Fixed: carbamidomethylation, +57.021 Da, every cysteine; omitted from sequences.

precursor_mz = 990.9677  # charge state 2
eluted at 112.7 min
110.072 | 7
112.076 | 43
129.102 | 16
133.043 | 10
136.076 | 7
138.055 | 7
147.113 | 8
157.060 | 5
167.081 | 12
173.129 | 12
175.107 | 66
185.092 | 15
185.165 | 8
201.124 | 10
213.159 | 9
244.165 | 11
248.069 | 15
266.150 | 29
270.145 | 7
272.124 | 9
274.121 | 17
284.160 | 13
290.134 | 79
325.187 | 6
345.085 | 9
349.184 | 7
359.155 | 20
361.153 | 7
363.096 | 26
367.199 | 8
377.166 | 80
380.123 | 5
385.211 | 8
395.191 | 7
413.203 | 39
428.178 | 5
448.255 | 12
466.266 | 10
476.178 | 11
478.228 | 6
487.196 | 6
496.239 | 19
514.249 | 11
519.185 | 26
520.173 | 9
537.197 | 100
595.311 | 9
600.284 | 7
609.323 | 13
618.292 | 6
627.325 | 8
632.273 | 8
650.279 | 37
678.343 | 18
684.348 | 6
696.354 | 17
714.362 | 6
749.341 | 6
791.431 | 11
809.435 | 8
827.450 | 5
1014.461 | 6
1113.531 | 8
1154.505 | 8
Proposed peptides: {"SLPSVETLGCTSVICSDK(fo)": "probable"}
Modified residues: formylation on K18
Theoretical neutral mass: 1979.9180 Da
Intensity explained: 73%
Backbone bonds with an ion: 10 of 17
Residues the ladder does not order: S1-L2, P3-S4, V5-T7, G9-S12
Assigned peaks: 175.107 is y1, 290.134 is y2, 377.166 is y3, 537.197 is y4, 650.279 is y5, 749.341 is y6, 201.124 is b2, 385.211 is b4, 714.362 is b7, 827.450 is b8, 272.124 is y2-18, 359.155 is y3-18, 519.185 is y4-18, 520.173 is y4-17, 632.273 is y5-18, 367.199 is b4-18, 466.266 is b5-18, 595.311 is b6-18, 696.354 is b7-18, 809.435 is b8-18, 173.129 is a2, 167.081 is internal PS-18, 185.092 is internal PS, 185.165 is internal VI-28, 213.159 is internal VI, 248.069 is internal CS, 266.150 is internal PSV-18, 274.121 is internal IC, 284.160 is internal PSV, 345.085 is internal CSD-18, 361.153 is internal ICS, 363.096 is internal CSD, 413.203 is internal PSVE, 476.178 is internal ICSD, 514.249 is internal PSVET, 133.043 is immonium C(cam)

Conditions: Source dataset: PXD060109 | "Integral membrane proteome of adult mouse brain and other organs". Biological source: Mus musculus. Sample conditions: genotype: wild type; material: skeletal muscle; extract: integral membrane fraction (carbonate-extracted); time: adult. The peptides come from proteins digested with trypsin.